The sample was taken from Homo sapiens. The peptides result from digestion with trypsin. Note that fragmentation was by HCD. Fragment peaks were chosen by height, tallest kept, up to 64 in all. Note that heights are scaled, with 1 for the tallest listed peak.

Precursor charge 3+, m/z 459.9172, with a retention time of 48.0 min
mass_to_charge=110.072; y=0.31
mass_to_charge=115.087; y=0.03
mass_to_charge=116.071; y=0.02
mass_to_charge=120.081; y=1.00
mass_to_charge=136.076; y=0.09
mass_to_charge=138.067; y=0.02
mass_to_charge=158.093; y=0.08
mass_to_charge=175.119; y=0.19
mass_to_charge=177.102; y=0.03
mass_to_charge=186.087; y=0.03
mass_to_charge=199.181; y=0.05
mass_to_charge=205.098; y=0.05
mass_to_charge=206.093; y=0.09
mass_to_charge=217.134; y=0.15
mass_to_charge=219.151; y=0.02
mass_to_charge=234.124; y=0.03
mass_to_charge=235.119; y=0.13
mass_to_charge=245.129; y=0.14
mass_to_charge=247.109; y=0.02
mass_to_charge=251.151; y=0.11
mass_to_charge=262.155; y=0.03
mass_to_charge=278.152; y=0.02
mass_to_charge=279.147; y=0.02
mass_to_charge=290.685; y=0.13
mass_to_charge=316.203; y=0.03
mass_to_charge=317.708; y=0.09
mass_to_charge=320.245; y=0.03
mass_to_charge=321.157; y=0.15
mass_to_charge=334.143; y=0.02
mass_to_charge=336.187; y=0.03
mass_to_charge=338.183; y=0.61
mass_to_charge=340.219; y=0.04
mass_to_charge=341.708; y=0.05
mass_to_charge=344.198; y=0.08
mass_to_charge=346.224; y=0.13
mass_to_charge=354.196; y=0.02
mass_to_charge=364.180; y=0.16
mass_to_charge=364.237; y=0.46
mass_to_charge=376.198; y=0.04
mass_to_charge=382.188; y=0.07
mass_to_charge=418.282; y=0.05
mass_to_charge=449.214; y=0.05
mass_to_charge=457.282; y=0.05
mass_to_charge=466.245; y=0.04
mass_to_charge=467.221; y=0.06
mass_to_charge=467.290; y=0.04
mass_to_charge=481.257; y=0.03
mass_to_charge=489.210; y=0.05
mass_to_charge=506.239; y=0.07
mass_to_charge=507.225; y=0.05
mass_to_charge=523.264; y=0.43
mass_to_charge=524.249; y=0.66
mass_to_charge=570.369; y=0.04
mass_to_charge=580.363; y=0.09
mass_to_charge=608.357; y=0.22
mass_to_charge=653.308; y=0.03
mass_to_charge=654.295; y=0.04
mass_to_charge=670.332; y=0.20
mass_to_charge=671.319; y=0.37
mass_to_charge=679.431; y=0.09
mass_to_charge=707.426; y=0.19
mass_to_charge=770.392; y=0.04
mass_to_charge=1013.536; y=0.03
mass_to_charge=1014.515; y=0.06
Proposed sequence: LLHPFVFGQ(+0.98)YR
Probability correct: 98%
Elemental formula: C68H96N16O15
Calculated monoisotopic mass: 1376.7241 Da
Precursor mass error: +4.1 ppm
Matched intensity: 75%
Bonds covered: 7 of 10
Neutral mass: 1376.730 Da
Stretches of unproven order: L1-H3, P4-F5
What each peak is: 175.119 -> y1 | 338.183 -> y2 | 467.221 -> y3 | 524.249 -> y4 | 671.319 -> y5 | 770.392 -> y6 | 1014.515 -> y8 | 364.237 -> b3 | 608.357 -> b5 | 707.426 -> b6 | 158.093 -> y1-NH3 | 321.157 -> y2-NH3 | 449.214 -> y3-H2O | 506.239 -> y4-H2O | 507.225 -> y4-NH3 | 654.295 -> y5-NH3 | 346.224 -> b3-H2O | 199.181 -> a2 | 580.363 -> a5 | 679.431 -> a6 | 177.102 -> int FG-CO | 205.098 -> int FG | 217.134 -> int PF-CO | 235.119 -> int HP | 245.129 -> int PF | 251.151 -> int LH | 334.143 -> int FGQ(+0.98) | 344.198 -> int PFV | 382.188 -> int HPF | 481.257 -> int HPFV | 110.072 -> H immonium | 120.081 -> F immonium | 136.076 -> Y immonium